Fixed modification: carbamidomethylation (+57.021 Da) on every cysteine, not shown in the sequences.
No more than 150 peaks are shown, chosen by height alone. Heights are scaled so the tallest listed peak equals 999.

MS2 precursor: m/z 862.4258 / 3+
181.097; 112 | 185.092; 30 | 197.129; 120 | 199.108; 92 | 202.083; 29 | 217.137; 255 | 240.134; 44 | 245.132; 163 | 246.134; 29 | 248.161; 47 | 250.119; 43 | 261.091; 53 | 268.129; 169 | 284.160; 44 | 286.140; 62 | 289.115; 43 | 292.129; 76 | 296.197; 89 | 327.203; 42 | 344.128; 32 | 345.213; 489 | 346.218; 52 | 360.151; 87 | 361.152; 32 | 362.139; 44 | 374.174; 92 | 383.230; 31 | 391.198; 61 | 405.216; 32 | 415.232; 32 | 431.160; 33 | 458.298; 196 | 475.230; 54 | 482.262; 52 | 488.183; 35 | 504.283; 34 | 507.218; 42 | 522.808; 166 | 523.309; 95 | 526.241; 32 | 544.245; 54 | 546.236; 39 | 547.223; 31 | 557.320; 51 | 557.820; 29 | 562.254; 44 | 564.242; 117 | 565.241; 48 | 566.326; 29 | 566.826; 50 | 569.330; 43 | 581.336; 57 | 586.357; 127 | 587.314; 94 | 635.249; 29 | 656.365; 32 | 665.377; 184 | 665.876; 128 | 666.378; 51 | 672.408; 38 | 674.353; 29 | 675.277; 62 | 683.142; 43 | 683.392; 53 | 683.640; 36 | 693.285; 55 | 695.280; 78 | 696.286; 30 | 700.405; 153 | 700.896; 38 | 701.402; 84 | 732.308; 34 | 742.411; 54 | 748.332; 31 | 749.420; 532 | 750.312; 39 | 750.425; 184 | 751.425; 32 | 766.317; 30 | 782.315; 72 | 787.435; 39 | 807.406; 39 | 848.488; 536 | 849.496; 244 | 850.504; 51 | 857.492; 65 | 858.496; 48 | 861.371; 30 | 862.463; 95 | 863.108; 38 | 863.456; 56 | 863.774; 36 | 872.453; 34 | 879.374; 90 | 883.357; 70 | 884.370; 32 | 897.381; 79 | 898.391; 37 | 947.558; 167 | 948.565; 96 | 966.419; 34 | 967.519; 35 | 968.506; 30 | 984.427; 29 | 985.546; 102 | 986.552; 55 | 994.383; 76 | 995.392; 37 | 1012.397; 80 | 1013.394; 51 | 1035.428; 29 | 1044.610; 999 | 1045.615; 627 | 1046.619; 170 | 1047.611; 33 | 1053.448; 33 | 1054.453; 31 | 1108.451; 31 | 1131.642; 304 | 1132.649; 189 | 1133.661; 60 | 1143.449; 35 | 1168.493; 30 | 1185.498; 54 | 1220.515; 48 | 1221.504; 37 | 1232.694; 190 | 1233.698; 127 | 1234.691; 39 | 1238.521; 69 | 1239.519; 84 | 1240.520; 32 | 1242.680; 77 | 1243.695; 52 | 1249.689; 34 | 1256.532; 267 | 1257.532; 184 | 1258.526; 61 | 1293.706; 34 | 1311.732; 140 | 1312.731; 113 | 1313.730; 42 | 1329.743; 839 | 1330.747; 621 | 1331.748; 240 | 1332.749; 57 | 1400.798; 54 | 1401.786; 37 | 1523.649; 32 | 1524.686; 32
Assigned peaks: 181.097 -> internal PT-H2O, 185.092 -> internal SP, 197.129 -> internal PV, 199.108 -> internal PT, 202.083 -> internal SN, 217.137 -> a_2, 245.132 -> b_2, 246.134 -> b_2 13C, 248.161 -> y_2, 261.091 -> internal ME, 268.129 -> internal PTS-H2O, 284.160 -> internal SPV, 286.140 -> internal PTS, 289.115 -> internal SSN, 292.129 -> internal YQ, 296.197 -> internal PVV, 327.203 -> y_3-H2O, 344.128 -> internal MET-H2O, 345.213 -> y_3, 346.218 -> y_3 13C, 360.151 -> internal SSNA, 361.152 -> internal SSNA 13C, 362.139 -> internal MET, 374.174 -> b_3, 383.230 -> internal SPVV, 391.198 -> internal VYQ, 405.216 -> internal YQL, 458.298 -> y_4, 482.262 -> internal PTSPV, 504.283 -> internal VYQL, 522.808 -> y_9++, 523.309 -> y_9++ 13C, 544.245 -> b_5-H2O, 557.320 -> y_10-H2O++, 557.820 -> y_10-H2O++ 13C, 562.254 -> b_5, 566.326 -> y_10++, 569.330 -> y_5-NH3, 586.357 -> y_5, 656.365 -> y_12-H2O++, 665.377 -> y_12++, 665.876 -> y_12++ 13C, 666.378 -> y_12++ 13C2, 675.277 -> b_6-H2O, 700.405 -> internal PVVYQL, 700.896 -> y_13++, 701.402 -> internal PVVYQL 13C, 732.308 -> b_7-H2O, 749.420 -> y_6, 750.312 -> b_7, 750.425 -> y_6 13C, 751.425 -> y_6 13C2, 848.488 -> y_7, 849.496 -> y_7 13C, 850.504 -> y_7 13C2, 879.374 -> b_8-H2O, 897.381 -> b_8, 898.391 -> b_8 13C, 947.558 -> y_8, 948.565 -> y_8 13C, 984.427 -> b_9, 1044.610 -> y_9, 1045.615 -> y_9 13C, 1046.619 -> y_9 13C2, 1053.448 -> b_10-H2O, 1054.453 -> b_10-H2O 13C, 1131.642 -> y_10, 1132.649 -> y_10 13C, 1133.661 -> y_10 13C2, 1185.498 -> b_11, 1232.694 -> y_11, 1233.698 -> y_11 13C, 1234.691 -> y_11 13C2, 1238.521 -> b_12-H2O, 1239.519 -> b_12-H2O 13C, 1240.520 -> b_12-H2O 13C2, 1256.532 -> b_12, 1257.532 -> b_12 13C, 1258.526 -> b_12 13C2, 1311.732 -> y_12-H2O, 1312.731 -> y_12-H2O 13C, 1313.730 -> y_12-H2O 13C2, 1329.743 -> y_12, 1330.747 -> y_12 13C, 1331.748 -> y_12 13C2, 1332.749 -> y_12 13C3, 1523.649 -> b_15-H2O
Leading candidate: LMETSMGFSSNAPTSPVVYQLPTK
Probability: 0.99
Alternatives: none close
Formula: C114H181N27O37S2; Explained intensity: 80%; Bonds covered: 18 of 23; Source protein: MAX gene-associated protein (MGA, Q8IWI9); Position in protein: 837-860; Species: Homo sapiens; Measured neutral mass: 2584.256 Da; Order taken from the database: L1-M2, T4-S5, M6-G7, S10-N11, T23-K24

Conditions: organism=Homo sapiens. The sample: strain: U2OS; treatment: hydroxyurea; time: 24 h; extract: His10-SUMO-2 conjugate purification (denaturing). enzyme=trypsin. Ion dissociation was performed by HCD.